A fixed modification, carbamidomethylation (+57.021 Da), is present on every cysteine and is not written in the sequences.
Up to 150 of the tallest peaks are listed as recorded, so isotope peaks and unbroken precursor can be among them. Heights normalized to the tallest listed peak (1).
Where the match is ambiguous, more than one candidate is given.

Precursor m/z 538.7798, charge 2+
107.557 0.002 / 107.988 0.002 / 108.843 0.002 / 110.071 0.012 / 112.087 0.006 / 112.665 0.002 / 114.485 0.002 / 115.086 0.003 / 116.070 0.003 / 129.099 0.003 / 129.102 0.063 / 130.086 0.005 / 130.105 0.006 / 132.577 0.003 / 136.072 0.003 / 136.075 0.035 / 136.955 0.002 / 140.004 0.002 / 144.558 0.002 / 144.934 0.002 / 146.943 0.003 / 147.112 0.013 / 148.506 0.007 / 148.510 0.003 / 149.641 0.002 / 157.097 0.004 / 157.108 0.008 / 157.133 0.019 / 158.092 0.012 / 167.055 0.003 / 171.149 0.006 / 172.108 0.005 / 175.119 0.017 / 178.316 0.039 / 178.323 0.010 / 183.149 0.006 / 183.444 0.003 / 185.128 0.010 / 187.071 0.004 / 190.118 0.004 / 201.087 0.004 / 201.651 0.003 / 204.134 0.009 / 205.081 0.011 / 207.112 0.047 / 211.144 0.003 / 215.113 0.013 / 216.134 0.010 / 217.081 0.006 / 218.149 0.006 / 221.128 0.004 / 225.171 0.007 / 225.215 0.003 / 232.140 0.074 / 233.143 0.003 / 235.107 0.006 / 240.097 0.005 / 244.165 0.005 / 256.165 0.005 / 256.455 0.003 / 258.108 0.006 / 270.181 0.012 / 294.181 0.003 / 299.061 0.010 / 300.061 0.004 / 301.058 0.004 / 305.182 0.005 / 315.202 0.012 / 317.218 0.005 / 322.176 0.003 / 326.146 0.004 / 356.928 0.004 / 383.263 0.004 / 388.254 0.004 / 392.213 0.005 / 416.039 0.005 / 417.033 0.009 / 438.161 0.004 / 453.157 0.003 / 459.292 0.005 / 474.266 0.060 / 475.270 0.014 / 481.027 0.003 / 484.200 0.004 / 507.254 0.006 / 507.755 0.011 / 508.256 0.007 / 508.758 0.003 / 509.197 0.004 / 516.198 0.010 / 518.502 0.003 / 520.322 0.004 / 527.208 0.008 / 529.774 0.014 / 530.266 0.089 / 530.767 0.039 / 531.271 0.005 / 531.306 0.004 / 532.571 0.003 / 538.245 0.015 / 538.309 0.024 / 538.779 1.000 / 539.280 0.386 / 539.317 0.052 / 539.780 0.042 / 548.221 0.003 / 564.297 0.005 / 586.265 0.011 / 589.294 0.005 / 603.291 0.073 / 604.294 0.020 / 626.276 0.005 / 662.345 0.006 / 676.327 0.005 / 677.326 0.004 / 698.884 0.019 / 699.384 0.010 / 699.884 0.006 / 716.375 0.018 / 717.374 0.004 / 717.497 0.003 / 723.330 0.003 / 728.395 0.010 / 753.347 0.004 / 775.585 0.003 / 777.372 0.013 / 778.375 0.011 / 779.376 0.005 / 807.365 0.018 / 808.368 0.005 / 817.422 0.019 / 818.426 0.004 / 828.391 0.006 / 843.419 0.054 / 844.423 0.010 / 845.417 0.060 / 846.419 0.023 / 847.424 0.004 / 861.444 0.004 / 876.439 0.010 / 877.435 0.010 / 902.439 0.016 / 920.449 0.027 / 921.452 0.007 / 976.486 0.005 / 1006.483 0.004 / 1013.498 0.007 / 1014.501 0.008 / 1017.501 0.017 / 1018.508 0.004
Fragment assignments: imm(R-NH3) 112.087, y1-H2O 157.108, y1-NH3 158.092, y1 175.119, internal EG 187.071, y2-NH3 215.113, y2 232.140, y2 isotope 233.143, y4 474.266, y4 isotope 475.270, precursor-H2O^2+ 529.774, precursor-NH3^2+ 530.266, precursor-NH3^2+ isotope 530.767, precursor-NH3^2+ 2nd isotope 531.271, precursor^2+ 538.779, precursor^2+ isotope 539.280, precursor^2+ 2nd isotope 539.780, b5-NH3 586.265, y5 589.294, b5 603.291, b5 isotope 604.294, y6 676.327, y6 isotope 677.326, b6 716.375, b6 isotope 717.374, y7 807.365, y7 isotope 808.368, a7 817.422, a7 isotope 818.426, b7-NH3 828.391, b7 845.417, b7 isotope 846.419, b7 2nd isotope 847.424, b8 902.439, y8 920.449, y8 isotope 921.452
Candidates, best first:
* RLMSDLEGR, 95%
Modified residues: none | Formula: C43H77N15O15S | Matched intensity: 69% | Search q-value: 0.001

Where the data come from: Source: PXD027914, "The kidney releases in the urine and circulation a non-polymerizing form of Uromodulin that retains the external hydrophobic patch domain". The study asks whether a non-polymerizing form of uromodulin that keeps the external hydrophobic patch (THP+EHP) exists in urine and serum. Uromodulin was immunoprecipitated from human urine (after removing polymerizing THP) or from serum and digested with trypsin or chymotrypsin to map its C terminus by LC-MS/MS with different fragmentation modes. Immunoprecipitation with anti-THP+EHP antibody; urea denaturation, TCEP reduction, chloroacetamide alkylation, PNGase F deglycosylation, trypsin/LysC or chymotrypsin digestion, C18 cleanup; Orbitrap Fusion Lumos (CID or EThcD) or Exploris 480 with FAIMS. Conditions of this sample: organism: Homo sapiens; method: Orbitrap Fusion Lumos, trypsin digest, EThcD. Digestion: trypsin. Fragmentation was carried out by HCD.